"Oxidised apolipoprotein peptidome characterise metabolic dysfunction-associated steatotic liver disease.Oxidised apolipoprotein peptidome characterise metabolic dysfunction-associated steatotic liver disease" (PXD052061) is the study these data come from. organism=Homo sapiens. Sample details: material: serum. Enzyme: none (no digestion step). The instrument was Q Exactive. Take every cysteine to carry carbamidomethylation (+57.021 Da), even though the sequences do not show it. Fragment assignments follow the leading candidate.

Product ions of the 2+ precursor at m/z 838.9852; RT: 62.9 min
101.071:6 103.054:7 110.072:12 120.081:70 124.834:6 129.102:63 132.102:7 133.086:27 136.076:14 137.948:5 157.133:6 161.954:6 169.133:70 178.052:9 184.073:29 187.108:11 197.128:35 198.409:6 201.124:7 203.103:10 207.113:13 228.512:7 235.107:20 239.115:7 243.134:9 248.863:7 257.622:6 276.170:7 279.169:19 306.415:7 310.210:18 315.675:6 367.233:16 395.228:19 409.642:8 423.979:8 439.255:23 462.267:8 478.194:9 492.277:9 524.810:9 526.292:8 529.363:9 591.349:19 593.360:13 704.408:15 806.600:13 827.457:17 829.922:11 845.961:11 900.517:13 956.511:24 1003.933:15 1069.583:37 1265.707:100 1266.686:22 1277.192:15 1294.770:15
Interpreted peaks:
a1+	101.071
F immonium	120.081
y1+	132.102
y2+	279.169
LPV internal	310.210
b4-NH3+	395.228
PVLE internal	439.255
SFKV internal	462.267
b5-NH3+	492.277
y9-H2O++	526.292
b6-NH3+	591.349
y5+	593.360
y7+	827.457
y8+	956.511
y9+	1069.583
y11+	1265.707
Rank 1: QGLLPVLESFKVSFL
Confidence: almost certain, 99%
PTMs: none | Elemental formula: C81H129N17O21 | Monoisotopic mass: 1675.9549 Da | Mass error: +0.6 ppm | Share of listed intensity explained: 40% | Cleavages seen: 7 of 14 | Neutral mass: 1675.956 Da | Order not fixed by the main ion series: Q1-L4, P5-V6, S9-F10, K11-S13